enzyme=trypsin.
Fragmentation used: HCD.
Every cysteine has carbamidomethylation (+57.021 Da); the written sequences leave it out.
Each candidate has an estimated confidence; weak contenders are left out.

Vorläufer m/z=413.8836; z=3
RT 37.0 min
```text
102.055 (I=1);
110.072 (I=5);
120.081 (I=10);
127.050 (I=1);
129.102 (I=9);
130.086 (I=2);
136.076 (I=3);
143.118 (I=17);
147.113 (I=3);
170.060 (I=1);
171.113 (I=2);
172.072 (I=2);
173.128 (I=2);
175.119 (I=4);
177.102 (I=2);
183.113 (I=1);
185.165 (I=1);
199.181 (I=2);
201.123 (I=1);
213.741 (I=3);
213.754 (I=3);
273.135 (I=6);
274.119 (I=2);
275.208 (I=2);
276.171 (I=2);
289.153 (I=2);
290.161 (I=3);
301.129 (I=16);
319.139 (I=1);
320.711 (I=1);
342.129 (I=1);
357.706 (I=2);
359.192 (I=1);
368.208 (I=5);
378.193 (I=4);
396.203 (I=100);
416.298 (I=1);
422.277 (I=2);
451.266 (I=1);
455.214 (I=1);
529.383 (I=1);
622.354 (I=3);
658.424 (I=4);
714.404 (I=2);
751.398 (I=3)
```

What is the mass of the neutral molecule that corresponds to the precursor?
1238.629 Da, obtained as 3 × (m/z − 1.00728).

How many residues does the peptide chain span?
11 amino acid residues.

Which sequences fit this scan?
GINGFEAEFKK
Chance of being right: 0.99
Alternative assignments: -

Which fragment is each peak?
[(147.11, "y1"), (275.21, "y2"), (422.28, "y3"), (622.35, "y5"), (751.40, "y6"), (171.11, "b2"), (129.10, "y1-H2O"), (130.09, "y1-NH3"), (143.12, "a2"), (102.06, "E immonium"), (120.08, "F immonium")]

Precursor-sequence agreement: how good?
Theoretical m/z 413.8838; mass error -0.5 ppm.

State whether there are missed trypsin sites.
The missed-cleavage count is 1, with no cut after K10.

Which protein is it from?
T cell receptor alpha variable 8-2 (TRAV8-2, A0A0B4J237, Homo sapiens), residues 78 to 88 (shared; other genes: 1).